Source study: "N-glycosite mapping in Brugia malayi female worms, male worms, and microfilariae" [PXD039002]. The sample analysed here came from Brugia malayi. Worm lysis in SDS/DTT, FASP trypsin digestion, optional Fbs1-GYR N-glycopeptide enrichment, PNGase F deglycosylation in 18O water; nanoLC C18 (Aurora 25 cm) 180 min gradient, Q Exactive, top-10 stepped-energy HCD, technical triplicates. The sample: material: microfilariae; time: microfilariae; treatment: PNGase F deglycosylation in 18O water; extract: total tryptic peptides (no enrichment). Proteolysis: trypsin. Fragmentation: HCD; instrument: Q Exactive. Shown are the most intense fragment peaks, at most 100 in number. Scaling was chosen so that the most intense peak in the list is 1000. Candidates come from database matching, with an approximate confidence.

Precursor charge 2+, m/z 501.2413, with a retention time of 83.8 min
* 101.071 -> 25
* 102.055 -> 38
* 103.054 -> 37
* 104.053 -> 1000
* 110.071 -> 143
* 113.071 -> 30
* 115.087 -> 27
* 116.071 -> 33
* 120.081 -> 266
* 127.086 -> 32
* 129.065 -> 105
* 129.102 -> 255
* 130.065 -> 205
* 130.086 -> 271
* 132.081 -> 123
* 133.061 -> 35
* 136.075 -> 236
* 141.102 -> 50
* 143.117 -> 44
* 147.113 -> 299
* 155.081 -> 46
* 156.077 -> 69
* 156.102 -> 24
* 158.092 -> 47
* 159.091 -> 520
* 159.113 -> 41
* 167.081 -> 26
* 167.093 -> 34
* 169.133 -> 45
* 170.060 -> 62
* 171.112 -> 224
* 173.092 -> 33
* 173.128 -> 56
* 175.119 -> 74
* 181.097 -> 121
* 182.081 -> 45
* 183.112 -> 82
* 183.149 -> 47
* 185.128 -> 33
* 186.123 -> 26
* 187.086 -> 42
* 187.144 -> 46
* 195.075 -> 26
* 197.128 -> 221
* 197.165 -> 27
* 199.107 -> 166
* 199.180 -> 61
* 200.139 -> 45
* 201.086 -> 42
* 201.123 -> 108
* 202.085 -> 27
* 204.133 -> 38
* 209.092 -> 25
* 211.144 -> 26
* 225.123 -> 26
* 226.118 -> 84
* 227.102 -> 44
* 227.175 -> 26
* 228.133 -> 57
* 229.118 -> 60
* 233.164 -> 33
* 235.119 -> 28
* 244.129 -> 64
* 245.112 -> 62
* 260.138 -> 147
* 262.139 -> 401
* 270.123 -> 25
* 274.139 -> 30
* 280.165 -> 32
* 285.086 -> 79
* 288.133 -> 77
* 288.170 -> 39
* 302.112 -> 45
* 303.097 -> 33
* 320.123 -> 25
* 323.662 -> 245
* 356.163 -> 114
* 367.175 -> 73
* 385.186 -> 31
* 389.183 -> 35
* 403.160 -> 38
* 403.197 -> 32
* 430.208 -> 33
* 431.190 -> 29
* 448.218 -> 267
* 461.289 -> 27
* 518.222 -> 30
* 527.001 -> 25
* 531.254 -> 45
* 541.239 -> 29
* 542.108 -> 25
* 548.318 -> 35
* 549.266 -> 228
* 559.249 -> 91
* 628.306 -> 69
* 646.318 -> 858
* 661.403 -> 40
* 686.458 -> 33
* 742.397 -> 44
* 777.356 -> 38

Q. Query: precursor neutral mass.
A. A neutral mass of 1000.468 Da follows from (m/z − 1.00728) × 2.

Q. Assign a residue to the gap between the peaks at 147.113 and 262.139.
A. Peak-to-peak difference 115.026; matches aspartate (D), residue mass 115.027.

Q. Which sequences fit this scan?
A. [Gln->pyro-Glu]-QLMPTWDK (99%)

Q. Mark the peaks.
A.
y(1) 147.113
y(2) 262.139
y(3) 448.218
y(4) 549.266
y(5) 646.318
y(5)++ 323.662
y(6) 777.356
y(6)++ 389.183
b(2) 225.123
b(3) 356.163
y(1)-H2O 129.102
y(1)-NH3 130.086
y(2)-H2O 244.129
y(2)-NH3 245.112
y(3)-H2O 430.208
y(3)-NH3 431.190
y(4)-H2O 531.254
y(5)-H2O 628.306
a(2) 197.128
internal-PT-CO 171.112
internal-PT-H2O 181.097
internal-PT 199.107
internal-TW-CO 260.138
internal-TW-H2O 270.123
internal-TW 288.133
internal-WD 302.112
internal-PTW-H2O 367.175
internal-PTW 385.186
internal-TWD 403.160
Imm-Q 101.071
Imm-M 104.053
Imm-W 159.091

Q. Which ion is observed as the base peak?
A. m/z 104.053: Imm-M, the immonium ion of methionine.

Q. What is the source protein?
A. Protein disulfide-isomerase (pdi, A0A1S0S010), residues 404 to 411.